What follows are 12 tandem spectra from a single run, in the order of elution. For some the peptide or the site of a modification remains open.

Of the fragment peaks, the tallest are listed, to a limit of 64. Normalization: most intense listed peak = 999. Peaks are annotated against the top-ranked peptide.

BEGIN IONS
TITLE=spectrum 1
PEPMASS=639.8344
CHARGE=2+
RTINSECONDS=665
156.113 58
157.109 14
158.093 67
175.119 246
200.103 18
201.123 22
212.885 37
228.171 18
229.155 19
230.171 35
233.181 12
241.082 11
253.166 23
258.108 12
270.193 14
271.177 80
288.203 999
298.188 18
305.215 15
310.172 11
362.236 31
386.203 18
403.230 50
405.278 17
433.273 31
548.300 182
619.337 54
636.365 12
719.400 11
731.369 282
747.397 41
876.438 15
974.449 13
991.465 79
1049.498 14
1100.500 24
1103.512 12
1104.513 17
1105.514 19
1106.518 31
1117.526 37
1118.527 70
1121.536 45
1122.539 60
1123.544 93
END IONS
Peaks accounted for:
y1: 175.12
y2: 288.20
y3: 403.23
y6: 731.37
b1: 362.24
b2: 433.27
b3: 548.30
b4: 619.34
b5: 747.40
b6: 876.44
b7: 991.47
y1-H2O: 157.11
y1-NH3: 158.09
y2-H2O: 270.19
y2-NH3: 271.18
y3-NH3: 386.20
a2: 405.28
a5: 719.40
int(AQ): 200.10
int(QE): 258.11
tag ion: 305.22
Ranking:
#1 [+304.2071]-GADAQEDLR (99%)
Share of listed intensity explained: 76%
Backbone bonds with an ion: 8 of 8

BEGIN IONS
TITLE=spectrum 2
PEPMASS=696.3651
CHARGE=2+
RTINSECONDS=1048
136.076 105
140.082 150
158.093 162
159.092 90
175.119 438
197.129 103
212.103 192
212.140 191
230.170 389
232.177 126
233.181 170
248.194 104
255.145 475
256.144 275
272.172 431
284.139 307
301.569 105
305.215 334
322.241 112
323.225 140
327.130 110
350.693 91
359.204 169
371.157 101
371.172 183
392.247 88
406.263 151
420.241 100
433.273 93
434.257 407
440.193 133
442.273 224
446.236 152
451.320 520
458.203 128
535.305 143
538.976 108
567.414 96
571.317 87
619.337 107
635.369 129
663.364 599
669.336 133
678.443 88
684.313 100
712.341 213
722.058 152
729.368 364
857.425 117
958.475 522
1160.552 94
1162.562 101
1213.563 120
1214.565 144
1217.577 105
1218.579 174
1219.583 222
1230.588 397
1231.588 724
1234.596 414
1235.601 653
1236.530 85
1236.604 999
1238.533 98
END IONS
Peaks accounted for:
y1: 175.12
y2: 272.17
y3: 359.20
y4: 446.24
y6: 729.37
y7: 857.43
y8: 958.48
b1: 434.26
b2: 535.31
b3: 663.36
y1-NH3: 158.09
y2-NH3: 255.15
y6-NH3: 712.34
a1: 406.26
a3: 635.37
int(PWS): 371.17
int(PWSS): 458.20
imm W: 159.09
tag ion: 305.22
Ranking:
#1 [+304.2071]-ETQPWSSPR (99%)
Share of listed intensity explained: 36%
Backbone bonds with an ion: 7 of 8

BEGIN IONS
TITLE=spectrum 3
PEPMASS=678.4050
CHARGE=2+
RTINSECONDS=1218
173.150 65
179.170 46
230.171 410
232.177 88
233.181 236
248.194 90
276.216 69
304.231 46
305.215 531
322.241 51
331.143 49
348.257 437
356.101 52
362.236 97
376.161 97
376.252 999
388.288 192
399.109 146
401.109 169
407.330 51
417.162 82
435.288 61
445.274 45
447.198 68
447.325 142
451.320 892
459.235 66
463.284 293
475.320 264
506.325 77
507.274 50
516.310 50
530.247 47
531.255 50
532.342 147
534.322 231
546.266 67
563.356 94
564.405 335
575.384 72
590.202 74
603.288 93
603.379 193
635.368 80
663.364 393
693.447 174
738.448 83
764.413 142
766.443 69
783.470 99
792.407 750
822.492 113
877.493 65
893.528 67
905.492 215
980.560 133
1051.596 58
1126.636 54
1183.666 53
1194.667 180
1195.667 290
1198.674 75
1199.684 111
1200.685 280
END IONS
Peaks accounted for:
y1: 451.32
y2: 564.41
y3: 693.45
y4: 822.49
y5: 893.53
b1: 362.24
b2: 463.28
b3: 534.32
b4: 663.36
b5: 792.41
b6: 905.49
b2-H2O: 445.27
b3-H2O: 516.31
a2: 435.29
a3: 506.33
a4: 635.37
a5: 764.41
a6: 877.49
tag ion: 305.22
Ranking:
#1 [+304.2071]-GTAEELK[+304.2071] (90%)
Share of listed intensity explained: 42%
Backbone bonds with an ion: 6 of 6

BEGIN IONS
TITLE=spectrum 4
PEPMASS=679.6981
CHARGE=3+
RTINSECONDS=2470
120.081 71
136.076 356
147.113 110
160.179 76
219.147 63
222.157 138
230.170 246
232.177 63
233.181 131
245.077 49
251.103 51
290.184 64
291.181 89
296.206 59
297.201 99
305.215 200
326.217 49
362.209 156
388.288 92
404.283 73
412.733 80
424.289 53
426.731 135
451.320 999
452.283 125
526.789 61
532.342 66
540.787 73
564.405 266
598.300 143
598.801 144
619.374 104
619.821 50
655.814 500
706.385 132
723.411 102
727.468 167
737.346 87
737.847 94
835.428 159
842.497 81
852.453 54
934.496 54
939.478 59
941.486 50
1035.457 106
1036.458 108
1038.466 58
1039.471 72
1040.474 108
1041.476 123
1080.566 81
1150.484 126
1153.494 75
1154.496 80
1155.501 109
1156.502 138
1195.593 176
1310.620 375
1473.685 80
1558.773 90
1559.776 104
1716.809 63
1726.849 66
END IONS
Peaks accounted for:
y1: 451.32
y2: 564.41
y3: 727.47
y4: 842.50
b1: 452.28
b3: 723.41
b3 2+: 362.21
b4: 852.45
b4 2+: 426.73
b6: 1080.57
b6 2+: 540.79
b7: 1195.59
b7 2+: 598.30
b8: 1310.62
b8 2+: 655.81
b9: 1473.69
b9 2+: 737.35
b3-NH3: 706.39
b4-NH3: 835.43
b5-NH3: 934.50
a1: 424.29
int(DE): 245.08
imm F: 120.08
imm Y: 136.08
tag ion: 305.22
b7 2+ isotope: 598.80
b9 2+ isotope: 737.85
Ranking:
#1 [+304.2071]-FRDEVEDDYIK[+304.2071] (85%)
Share of listed intensity explained: 60%
Backbone bonds with an ion: 8 of 10

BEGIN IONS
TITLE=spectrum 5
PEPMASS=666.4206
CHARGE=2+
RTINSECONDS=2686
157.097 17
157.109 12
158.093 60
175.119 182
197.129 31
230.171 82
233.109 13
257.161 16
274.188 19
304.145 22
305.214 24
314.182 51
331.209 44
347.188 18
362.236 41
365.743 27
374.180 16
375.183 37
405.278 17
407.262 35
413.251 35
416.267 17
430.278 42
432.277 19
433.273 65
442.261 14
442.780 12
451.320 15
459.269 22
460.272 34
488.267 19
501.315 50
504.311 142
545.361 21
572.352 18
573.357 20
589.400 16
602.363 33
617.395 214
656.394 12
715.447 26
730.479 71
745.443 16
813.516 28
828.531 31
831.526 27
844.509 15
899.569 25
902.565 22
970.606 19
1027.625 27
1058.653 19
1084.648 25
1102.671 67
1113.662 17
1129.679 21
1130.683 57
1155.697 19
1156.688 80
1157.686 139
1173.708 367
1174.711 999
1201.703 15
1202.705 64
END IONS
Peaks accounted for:
y1: 175.12
y2: 274.19
y3: 331.21
y4: 430.28
y5: 501.32
y6: 602.36
y7: 715.45
y8: 828.53
y9: 899.57
y10: 970.61
b1: 362.24
b2: 433.27
b3: 504.31
b4: 617.40
b5: 730.48
b6: 831.53
b7: 902.57
b9: 1058.65
y1-H2O: 157.11
y1-NH3: 158.09
y2-NH3: 257.16
y3-NH3: 314.18
y4-NH3: 413.25
b6-H2O: 813.52
a2: 405.28
a4: 589.40
tag ion: 305.21
Ranking:
#1 [+304.2071]-GAALITAVGVR (99%)
Share of listed intensity explained: 35%
Backbone bonds with an ion: 10 of 10

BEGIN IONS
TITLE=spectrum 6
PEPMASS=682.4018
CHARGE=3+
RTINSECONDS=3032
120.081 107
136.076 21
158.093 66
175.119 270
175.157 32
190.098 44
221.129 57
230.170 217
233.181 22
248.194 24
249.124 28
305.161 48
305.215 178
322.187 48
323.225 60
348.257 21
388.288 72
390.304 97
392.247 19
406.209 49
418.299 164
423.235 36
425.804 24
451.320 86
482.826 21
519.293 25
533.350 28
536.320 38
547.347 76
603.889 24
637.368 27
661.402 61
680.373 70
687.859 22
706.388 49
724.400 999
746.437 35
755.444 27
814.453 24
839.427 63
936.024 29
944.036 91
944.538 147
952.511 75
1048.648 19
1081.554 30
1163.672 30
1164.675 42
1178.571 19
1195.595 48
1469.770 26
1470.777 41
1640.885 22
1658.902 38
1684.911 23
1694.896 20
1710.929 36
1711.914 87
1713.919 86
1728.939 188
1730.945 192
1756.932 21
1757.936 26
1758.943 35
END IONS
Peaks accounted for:
y1: 175.12
y2: 322.19
y3: 423.24
y4: 536.32
y5: 637.37
y6: 724.40
y7: 839.43
y8: 952.51
y9: 1081.55
y10: 1195.60
y11 2+: 814.45
b1: 418.30
b2 2+: 425.80
b3 2+: 482.83
b4 2+: 547.35
b5 2+: 603.89
b6 2+: 661.40
b8 2+: 755.44
y1-NH3: 158.09
y2-NH3: 305.16
y3-NH3: 406.21
y4-NH3: 519.29
y6-H2O: 706.39
y10-NH3: 1178.57
b8-H2O 2+: 746.44
a1: 390.30
int(TF-CO): 221.13
int(TF): 249.12
imm F: 120.08
tag ion: 305.22
Ranking:
#1 [+304.2071]-IK[+304.2071]NEIDSTLTFR (99%)
Share of listed intensity explained: 59%
Backbone bonds with an ion: 11 of 11

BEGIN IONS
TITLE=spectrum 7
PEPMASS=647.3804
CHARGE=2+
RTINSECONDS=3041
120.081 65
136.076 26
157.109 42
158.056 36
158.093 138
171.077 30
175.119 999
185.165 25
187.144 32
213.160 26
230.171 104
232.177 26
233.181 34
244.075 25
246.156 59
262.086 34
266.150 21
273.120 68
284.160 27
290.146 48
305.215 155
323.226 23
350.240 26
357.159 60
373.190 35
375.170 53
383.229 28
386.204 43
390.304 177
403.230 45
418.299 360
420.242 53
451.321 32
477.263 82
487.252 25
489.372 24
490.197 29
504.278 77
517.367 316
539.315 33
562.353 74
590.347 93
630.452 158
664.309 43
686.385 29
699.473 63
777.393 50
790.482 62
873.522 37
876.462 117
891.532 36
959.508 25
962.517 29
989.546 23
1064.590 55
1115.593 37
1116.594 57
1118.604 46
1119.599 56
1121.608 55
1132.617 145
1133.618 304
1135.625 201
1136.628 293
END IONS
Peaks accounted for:
y1: 175.12
y2: 290.15
y3: 403.23
y4: 504.28
y5: 664.31
y6: 777.39
y7: 876.46
b1: 418.30
b2: 517.37
b3: 630.45
b4: 790.48
b5: 891.53
y1-H2O: 157.11
y1-NH3: 158.09
y2-NH3: 273.12
y3-NH3: 386.20
y4-NH3: 487.25
b5-H2O: 873.52
a1: 390.30
a2: 489.37
int(VL-CO): 185.17
int(VL): 213.16
int(C[+57.0215]T-H2O): 244.08
int(C[+57.0215]T): 262.09
int(LC[+57.0215]T-H2O): 357.16
int(VLC[+57.0215]): 373.19
int(LC[+57.0215]T): 375.17
int(C[+57.0215]TLD): 490.20
tag ion: 305.22
Ranking:
#1 [+304.2071]-IVLC[+57.0215]TLDR (99%)
Share of listed intensity explained: 59%
Backbone bonds with an ion: 7 of 7

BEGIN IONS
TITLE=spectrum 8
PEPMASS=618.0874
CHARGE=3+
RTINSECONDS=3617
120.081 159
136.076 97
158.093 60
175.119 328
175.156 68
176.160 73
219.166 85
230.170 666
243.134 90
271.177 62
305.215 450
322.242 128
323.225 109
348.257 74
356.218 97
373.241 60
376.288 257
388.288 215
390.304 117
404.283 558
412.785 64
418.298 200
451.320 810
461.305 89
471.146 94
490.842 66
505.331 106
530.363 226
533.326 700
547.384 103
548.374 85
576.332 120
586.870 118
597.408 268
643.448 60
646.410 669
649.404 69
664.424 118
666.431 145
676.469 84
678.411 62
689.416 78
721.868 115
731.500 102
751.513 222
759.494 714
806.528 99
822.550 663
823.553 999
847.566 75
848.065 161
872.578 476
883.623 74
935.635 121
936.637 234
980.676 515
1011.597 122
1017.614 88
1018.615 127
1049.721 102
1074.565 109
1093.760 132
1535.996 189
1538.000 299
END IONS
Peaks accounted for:
y1: 451.32
y2: 883.62
y3: 980.68
y3 2+: 490.84
y4: 1093.76
y4 2+: 547.38
b1: 404.28
b2: 533.33
b3: 646.41
b4: 759.49
b5: 872.58
a1: 376.29
a2: 505.33
a4: 731.50
int(ELL): 356.22
int(LPK[+304.2071]): 643.45
tag ion: 305.22
Ranking:
#1 [+304.2071]-VELLLPK[+304.2071]K[+304.2071] (95%)
Share of listed intensity explained: 43%
Backbone bonds with an ion: 7 of 7

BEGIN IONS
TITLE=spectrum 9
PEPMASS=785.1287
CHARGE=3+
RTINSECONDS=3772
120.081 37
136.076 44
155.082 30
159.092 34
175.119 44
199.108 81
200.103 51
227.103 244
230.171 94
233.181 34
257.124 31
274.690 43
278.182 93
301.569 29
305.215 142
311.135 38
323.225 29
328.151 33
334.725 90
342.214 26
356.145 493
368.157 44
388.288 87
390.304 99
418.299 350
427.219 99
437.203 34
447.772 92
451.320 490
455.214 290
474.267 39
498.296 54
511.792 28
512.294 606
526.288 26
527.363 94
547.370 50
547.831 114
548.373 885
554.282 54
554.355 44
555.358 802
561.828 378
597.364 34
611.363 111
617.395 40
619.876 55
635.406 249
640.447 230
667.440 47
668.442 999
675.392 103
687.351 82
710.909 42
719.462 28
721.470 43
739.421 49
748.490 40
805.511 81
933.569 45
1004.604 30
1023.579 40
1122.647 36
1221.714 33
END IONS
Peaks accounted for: nothing assigned
Ranking: unidentified

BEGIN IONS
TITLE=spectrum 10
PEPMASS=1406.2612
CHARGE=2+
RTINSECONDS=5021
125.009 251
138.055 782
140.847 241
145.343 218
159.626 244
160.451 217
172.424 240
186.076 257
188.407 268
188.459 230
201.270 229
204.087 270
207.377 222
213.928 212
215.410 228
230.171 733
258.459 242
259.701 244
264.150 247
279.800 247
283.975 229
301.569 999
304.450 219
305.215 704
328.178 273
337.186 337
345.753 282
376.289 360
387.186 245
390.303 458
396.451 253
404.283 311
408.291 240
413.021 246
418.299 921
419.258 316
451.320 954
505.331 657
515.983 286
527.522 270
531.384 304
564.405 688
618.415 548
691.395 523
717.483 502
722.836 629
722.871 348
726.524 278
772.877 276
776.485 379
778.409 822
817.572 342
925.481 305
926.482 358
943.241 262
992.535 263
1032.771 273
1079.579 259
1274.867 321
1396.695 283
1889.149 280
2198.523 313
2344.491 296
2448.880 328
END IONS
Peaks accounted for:
y1: 451.32
y2: 564.41
b1: 418.30
b2: 505.33
b3: 618.42
b4: 717.48
b6: 992.54
b7: 1079.58
a1: 390.30
int(DLTG): 387.19
tag ion: 305.22
Ranking:
#1 [+304.2071]-LSLVC[+57.0215]DSAPGPITMDLTGDLK[+304.2071] (90%)
Share of listed intensity explained: 26%
Backbone bonds with an ion: 8 of 20

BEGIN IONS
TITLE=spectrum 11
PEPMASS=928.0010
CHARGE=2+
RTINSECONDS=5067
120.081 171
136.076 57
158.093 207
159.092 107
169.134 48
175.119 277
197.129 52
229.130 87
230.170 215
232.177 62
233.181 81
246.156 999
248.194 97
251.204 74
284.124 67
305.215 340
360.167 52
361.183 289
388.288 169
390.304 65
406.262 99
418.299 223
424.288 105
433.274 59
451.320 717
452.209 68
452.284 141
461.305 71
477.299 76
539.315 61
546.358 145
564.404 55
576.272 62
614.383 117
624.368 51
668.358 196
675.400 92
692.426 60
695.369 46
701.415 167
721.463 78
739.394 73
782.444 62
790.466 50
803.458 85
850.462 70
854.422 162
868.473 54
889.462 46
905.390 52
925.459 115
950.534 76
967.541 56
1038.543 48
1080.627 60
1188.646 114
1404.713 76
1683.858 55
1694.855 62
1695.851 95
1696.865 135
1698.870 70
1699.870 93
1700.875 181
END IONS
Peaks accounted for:
y1: 175.12
y2: 246.16
y3: 361.18
b1: 452.28
b2: 539.32
b3: 668.36
b5: 868.47
b6: 967.54
b7: 1080.63
y1-NH3: 158.09
y2-NH3: 229.13
b5-H2O: 850.46
a1: 424.29
imm F: 120.08
imm W: 159.09
tag ion: 305.22
Ranking:
#1 [+304.2071]-FSEISVLIWDDAR (99%)
Share of listed intensity explained: 40%
Backbone bonds with an ion: 9 of 12

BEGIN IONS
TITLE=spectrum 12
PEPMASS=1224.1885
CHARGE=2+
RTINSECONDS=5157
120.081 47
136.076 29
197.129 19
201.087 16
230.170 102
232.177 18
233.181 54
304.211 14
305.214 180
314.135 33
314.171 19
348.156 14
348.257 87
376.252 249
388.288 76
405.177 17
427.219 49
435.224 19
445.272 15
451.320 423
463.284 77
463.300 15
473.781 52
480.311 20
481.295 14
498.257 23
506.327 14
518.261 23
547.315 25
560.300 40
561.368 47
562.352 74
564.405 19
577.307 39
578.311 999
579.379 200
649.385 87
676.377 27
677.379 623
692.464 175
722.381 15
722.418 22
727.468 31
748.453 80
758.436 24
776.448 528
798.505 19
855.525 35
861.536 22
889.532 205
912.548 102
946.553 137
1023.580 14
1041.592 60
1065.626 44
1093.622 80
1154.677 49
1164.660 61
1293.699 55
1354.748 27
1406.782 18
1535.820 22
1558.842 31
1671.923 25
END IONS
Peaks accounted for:
y1: 451.32
y2: 579.38
y3: 692.46
y4: 855.53
y5: 912.55
y6: 1041.59
y7: 1154.68
y9: 1354.75
y11: 1558.84
y12: 1671.92
b1: 376.25
b2: 463.28
b3: 578.31
b4: 677.38
b5: 776.45
b6: 889.53
b7: 946.55
b8: 1093.62
b9: 1164.66
b10: 1293.70
b11: 1406.78
b12: 1535.82
y2-H2O: 561.37
y2-NH3: 562.35
y6-H2O: 1023.58
b2-H2O: 445.27
b3-H2O: 560.30
b5-H2O: 758.44
a1: 348.26
a4: 649.39
a5: 748.45
a6: 861.54
a8: 1065.63
int(AE): 201.09
int(DVV): 314.17
int(FAE): 348.16
int(GFAE): 405.18
imm F: 120.08
imm Y: 136.08
tag ion: 305.21
Ranking:
#1 [+304.2071]-ASDVVLGFAELEGYLQK[+304.2071] (99%)
Share of listed intensity explained: 87%
Backbone bonds with an ion: 16 of 16

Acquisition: Species: Rattus norvegicus. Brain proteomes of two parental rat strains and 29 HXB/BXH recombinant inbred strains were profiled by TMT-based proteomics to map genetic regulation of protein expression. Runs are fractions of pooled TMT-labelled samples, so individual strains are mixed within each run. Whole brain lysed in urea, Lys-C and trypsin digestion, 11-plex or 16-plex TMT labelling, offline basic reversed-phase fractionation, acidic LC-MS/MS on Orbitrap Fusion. The protease here was trypsin. Fragmentation by HCD; spectra measured on Orbitrap Fusion.